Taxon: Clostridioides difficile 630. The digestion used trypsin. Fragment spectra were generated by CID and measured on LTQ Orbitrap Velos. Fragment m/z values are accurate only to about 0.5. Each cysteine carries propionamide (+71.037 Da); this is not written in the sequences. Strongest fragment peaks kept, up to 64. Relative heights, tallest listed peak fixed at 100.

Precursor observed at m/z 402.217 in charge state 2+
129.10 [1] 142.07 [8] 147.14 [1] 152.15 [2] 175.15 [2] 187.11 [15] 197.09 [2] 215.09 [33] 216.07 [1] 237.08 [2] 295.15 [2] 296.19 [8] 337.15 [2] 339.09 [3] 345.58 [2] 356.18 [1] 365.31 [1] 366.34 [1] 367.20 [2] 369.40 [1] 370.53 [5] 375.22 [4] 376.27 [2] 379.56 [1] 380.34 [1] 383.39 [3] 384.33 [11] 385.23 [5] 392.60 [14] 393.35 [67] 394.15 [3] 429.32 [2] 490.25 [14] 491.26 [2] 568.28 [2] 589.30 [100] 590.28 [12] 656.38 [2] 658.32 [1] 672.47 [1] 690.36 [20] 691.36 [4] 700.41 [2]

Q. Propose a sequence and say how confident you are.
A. ITVDNNK
Estimated probability: 0.99
Not ruled out: none close

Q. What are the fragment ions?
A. y3 (375.22), y4 (490.25), y5 (589.30), y5^2+ (295.15), y6 (690.36), b2 (215.09), b3-18 (296.19), a2 (187.11), precursor-18^2+ (393.35), y4 iso1 (491.26), y5 iso1 (590.28), y6 iso1 (691.36)

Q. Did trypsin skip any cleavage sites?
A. No missed sites.